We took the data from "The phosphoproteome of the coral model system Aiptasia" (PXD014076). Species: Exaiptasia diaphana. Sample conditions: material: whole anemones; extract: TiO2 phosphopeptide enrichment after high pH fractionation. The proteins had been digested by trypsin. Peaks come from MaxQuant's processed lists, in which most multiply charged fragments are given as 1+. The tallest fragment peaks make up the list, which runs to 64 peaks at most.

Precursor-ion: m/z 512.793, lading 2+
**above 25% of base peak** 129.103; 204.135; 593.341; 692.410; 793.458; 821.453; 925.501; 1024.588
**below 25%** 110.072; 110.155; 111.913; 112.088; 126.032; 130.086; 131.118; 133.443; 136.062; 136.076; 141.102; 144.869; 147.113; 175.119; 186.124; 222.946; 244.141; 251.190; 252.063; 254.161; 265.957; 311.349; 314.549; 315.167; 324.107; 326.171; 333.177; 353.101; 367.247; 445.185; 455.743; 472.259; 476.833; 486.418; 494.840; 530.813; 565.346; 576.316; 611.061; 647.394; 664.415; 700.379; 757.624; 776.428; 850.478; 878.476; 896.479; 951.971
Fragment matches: 147.113: y_1, 204.135: y_2, 333.177: y_3, 254.161: b_2, 367.247: b_3, 593.341: b_5, 692.410: b_6, 821.453: b_7, 878.476: b_8, 129.103: y_1-H2O, 130.086: y_1-NH3, 186.124: y_2-H2O, 315.167: y_3-H2O, 576.316: b_5-NH3, 565.346: a_5, 664.415: a_6, 793.458: a_7, 850.478: a_8, 326.171: int(PEV), 112.088: Imm-R-NH3
Rank 1: RPLPEVEGK
Match probability: 0.99
Mods: none
Elemental formula: C45H77N13O14
Backbone bonds with an ion: 6 of 8
Species: Exaiptasia diaphana
Precursor neutral mass: 1023.571 Da